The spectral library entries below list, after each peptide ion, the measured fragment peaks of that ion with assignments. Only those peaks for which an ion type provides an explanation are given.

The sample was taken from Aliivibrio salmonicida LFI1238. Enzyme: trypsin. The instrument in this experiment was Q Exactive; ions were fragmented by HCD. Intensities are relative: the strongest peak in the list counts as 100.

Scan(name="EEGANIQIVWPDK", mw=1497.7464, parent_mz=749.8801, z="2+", data=[
    (129.066, 12, "int GA"),
    (129.102, 22, "y1-H2O"),
    (130.086, 10, "y1-NH3"),
    (147.113, 24, "y1"),
    (159.092, 10, "W immonium"),
    (185.092, 4, "int PD-CO"),
    (186.087, 5, "int AN"),
    (187.071, 4, "int EG"),
    (200.139, 8, "int NI-CO"),
    (213.087, 17, "int PD"),
    (214.155, 4, "int IQ-CO"),
    (228.134, 5, "int NI"),
    (231.098, 20, "a2"),
    (241.082, 27, "b2-H2O"),
    (242.150, 9, "int IQ"),
    (243.109, 17, "int GAN"),
    (259.093, 7, "b2"),
    (262.140, 16, "y2"),
    (298.103, 24, "b3-H2O"),
    (316.114, 6, "b3"),
    (341.182, 7, "y3-H2O"),
    (341.218, 7, "int QIV"),
    (356.193, 7, "int NIQ"),
    (359.192, 100, "y3"),
    (369.141, 12, "b4-H2O"),
    (469.277, 4, "int NIQI"),
    (483.183, 13, "b5-H2O"),
    (484.164, 6, "b5-NH3"),
    (527.261, 5, "y4-H2O"),
    (528.244, 6, "y4-NH3"),
    (545.272, 36, "y4"),
    (596.267, 17, "b6-H2O"),
    (644.340, 10, "y5"),
    (757.425, 9, "y6"),
    (837.410, 4, "b8-H2O"),
    (868.456, 7, "y7-NH3"),
    (885.483, 12, "y7"),
    (998.568, 4, "y8"),
    (1112.616, 4, "y9")
])
Assignment confidence: 0.99

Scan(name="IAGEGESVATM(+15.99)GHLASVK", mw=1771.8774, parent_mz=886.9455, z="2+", data=[
    (129.066, 5, "int AG"),
    (129.102, 12, "y1-H2O"),
    (130.086, 15, "y1-NH3"),
    (147.113, 37, "y1"),
    (157.133, 43, "a2"),
    (159.077, 10, "int AS"),
    (185.128, 52, "b2"),
    (187.071, 83, "int GE"),
    (242.149, 43, "b3"),
    (244.092, 39, "int GEG"),
    (246.181, 24, "y2"),
    (258.108, 41, "int AGE"),
    (274.103, 13, "int GES"),
    (315.129, 21, "int AGEG"),
    (333.213, 43, "y3"),
    (343.197, 25, "a4"),
    (371.192, 21, "b4"),
    (373.136, 17, "int GEGE"),
    (404.250, 44, "y4"),
    (517.334, 22, "y5"),
    (529.263, 15, "a6"),
    (539.245, 9, "b6-H2O"),
    (557.256, 12, "b6"),
    (654.393, 20, "y6"),
    (711.413, 38, "y7"),
    (794.448, 20, "y8-CH4SO"),
    (794.886, 15, "y16++"),
    (798.404, 10, "y17-CH4SO++"),
    (830.404, 10, "y17++"),
    (830.909, 12, "y17++ M+1"),
    (854.946, 12, "parent-CH4SO++"),
    (855.450, 16, "parent-CH4SO++ M+1"),
    (858.451, 15, "y8"),
    (877.941, 14, "parent-H2O++"),
    (895.498, 31, "y9-CH4SO"),
    (959.494, 47, "y9"),
    (966.536, 77, "y10-CH4SO"),
    (1012.525, 10, "y10-H2O"),
    (1030.534, 100, "y10"),
    (1065.606, 19, "y11-CH4SO"),
    (1129.599, 18, "y11"),
    (1152.637, 32, "y12-CH4SO"),
    (1216.636, 42, "y12"),
    (1402.697, 17, "y14")
])
Assignment confidence: 0.99

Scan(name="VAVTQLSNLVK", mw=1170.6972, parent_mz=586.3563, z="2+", data=[
    (84.045, 3, "Q-NH3 immonium"),
    (84.081, 8, "K-NH3 immonium"),
    (86.097, 21, "L/I immonium"),
    (87.056, 2, "N immonium"),
    (101.071, 7, "Q immonium"),
    (129.102, 9, "y1-H2O"),
    (130.086, 12, "y1-NH3"),
    (143.118, 55, "a2"),
    (147.113, 21, "y1"),
    (171.113, 100, "b2"),
    (173.128, 18, "int VT-CO"),
    (183.113, 5, "int VT-H2O"),
    (200.139, 2, "int NL-CO"),
    (201.123, 17, "int VT"),
    (202.082, 4, "int SN"),
    (212.103, 3, "int TQ-H2O"),
    (228.134, 3, "int NL"),
    (230.113, 15, "int TQ"),
    (246.181, 10, "y2"),
    (270.181, 10, "b3"),
    (272.160, 6, "y5-NH3++"),
    (311.171, 7, "int VTQ-H2O"),
    (315.166, 9, "int LSN"),
    (329.181, 4, "int VTQ"),
    (343.197, 4, "int TQL"),
    (353.218, 3, "b4-H2O"),
    (359.265, 4, "y3"),
    (371.228, 3, "b4"),
    (392.239, 4, "y7-H2O++"),
    (414.234, 4, "int SNLV"),
    (428.250, 3, "int LSNL"),
    (443.258, 2, "y8-NH3++"),
    (451.769, 4, "y8++"),
    (473.308, 4, "y4"),
    (492.298, 2, "y9-H2O++"),
    (527.816, 2, "y10-H2O++"),
    (560.340, 18, "y5"),
    (673.423, 20, "y6"),
    (784.455, 6, "y7-NH3"),
    (801.482, 11, "y7"),
    (902.530, 20, "y8"),
    (1001.598, 6, "y9"),
    (1072.638, 3, "y10")
])
Assignment confidence: 0.99

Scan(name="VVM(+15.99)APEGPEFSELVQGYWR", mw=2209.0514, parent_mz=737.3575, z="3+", data=[
    (155.081, 5, "int GP"),
    (158.092, 6, "y1-NH3"),
    (159.092, 23, "W immonium"),
    (171.149, 20, "a2"),
    (175.119, 36, "y1"),
    (185.165, 11, "int LV-CO"),
    (186.087, 5, "int QG"),
    (191.085, 9, "int M(+15.99)A-CO"),
    (199.071, 13, "int SE-H2O"),
    (199.108, 10, "int PE-CO"),
    (199.144, 21, "b2"),
    (207.113, 5, "int FS-CO"),
    (213.160, 7, "int LV"),
    (215.139, 8, "int EL-CO"),
    (217.082, 18, "int SE"),
    (217.097, 10, "int FS-H2O"),
    (219.080, 12, "int M(+15.99)A"),
    (227.102, 25, "int PE"),
    (228.134, 9, "int VQ"),
    (235.108, 6, "int FS"),
    (243.134, 7, "int EL"),
    (284.124, 23, "int PEG"),
    (318.147, 9, "int VM(+15.99)A"),
    (330.166, 10, "int SEL"),
    (344.172, 21, "y2-NH3"),
    (346.181, 47, "b3"),
    (349.150, 6, "int QGY"),
    (361.198, 27, "y2"),
    (374.171, 8, "int PEF"),
    (389.221, 5, "a4"),
    (417.216, 26, "b4"),
    (445.175, 5, "int M(+15.99)APE"),
    (510.220, 28, "int PEGPE"),
    (524.262, 15, "y3"),
    (581.284, 100, "y4"),
    (643.311, 9, "b6"),
    (657.288, 12, "int PEGPEF"),
    (692.314, 18, "y5-NH3"),
    (700.333, 24, "b7"),
    (709.341, 97, "y5"),
    (808.409, 81, "y6"),
    (921.494, 41, "y7"),
    (926.430, 30, "b9"),
    (1050.535, 18, "y8"),
    (1073.496, 8, "b10"),
    (1137.568, 23, "y9"),
    (1142.514, 6, "b11-H2O"),
    (1284.638, 10, "y10"),
    (1289.571, 11, "b12")
])
Assignment confidence: 0.99

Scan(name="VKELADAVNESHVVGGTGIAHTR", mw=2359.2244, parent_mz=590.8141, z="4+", data=[
    (175.119, 35, "y1"),
    (185.128, 17, "int LA"),
    (187.071, 24, "int AD"),
    (207.116, 14, "y3++"),
    (209.103, 10, "int AH"),
    (225.098, 15, "int SH"),
    (228.170, 33, "b2"),
    (242.635, 23, "y4++"),
    (258.108, 20, "int ADA"),
    (276.166, 24, "y2"),
    (286.139, 27, "int DAV"),
    (300.155, 30, "int LAD"),
    (324.166, 10, "int SHV"),
    (327.688, 13, "y6++"),
    (357.213, 35, "b3"),
    (413.224, 50, "y3"),
    (435.229, 11, "y9++"),
    (468.183, 14, "int NESH"),
    (484.262, 100, "y4"),
    (566.046, 14, "y22++++"),
    (566.296, 17, "y22++++ M+1"),
    (597.347, 13, "y5"),
    (602.830, 14, "y12++"),
    (646.347, 11, "y13++"),
    (647.330, 13, "b12++"),
    (654.368, 27, "y6"),
    (727.398, 11, "b7"),
    (767.888, 42, "y15++"),
    (812.438, 12, "y8"),
    (852.942, 17, "y17++"),
    (869.457, 72, "y9"),
    (910.455, 24, "y18++"),
    (945.974, 29, "y19++"),
    (968.526, 75, "y10"),
    (1067.594, 26, "y11")
])
Assignment confidence: 0.99